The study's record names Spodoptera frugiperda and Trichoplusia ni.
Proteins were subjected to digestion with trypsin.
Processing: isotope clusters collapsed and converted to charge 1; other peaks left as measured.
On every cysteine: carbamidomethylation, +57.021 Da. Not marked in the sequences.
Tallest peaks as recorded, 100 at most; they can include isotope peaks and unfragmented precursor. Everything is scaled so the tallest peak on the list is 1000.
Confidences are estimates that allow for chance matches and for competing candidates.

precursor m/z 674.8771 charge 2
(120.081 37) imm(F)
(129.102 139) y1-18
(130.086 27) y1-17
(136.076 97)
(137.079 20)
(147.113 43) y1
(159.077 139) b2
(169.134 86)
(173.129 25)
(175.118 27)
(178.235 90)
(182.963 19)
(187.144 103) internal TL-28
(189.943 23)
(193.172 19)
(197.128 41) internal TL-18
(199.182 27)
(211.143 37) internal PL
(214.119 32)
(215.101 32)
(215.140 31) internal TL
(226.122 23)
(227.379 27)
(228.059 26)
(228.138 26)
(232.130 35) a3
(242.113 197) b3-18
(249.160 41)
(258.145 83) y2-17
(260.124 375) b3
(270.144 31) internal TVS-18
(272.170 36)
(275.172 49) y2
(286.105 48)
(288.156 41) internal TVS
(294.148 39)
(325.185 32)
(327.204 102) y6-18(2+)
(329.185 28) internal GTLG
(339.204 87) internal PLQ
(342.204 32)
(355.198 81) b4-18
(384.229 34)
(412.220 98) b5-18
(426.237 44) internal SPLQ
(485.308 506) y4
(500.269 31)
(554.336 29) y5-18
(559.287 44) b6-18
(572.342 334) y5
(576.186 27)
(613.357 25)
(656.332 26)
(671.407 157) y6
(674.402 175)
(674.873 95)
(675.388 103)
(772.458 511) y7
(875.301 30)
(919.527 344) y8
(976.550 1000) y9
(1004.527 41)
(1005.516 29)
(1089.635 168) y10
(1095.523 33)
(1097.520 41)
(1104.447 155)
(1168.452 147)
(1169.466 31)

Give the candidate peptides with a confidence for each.
#1 TGTLGFTVSPLQK | very strong, 99%

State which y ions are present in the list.
y1, y2, y4, y5, y6, y7, y8, y9 and y10.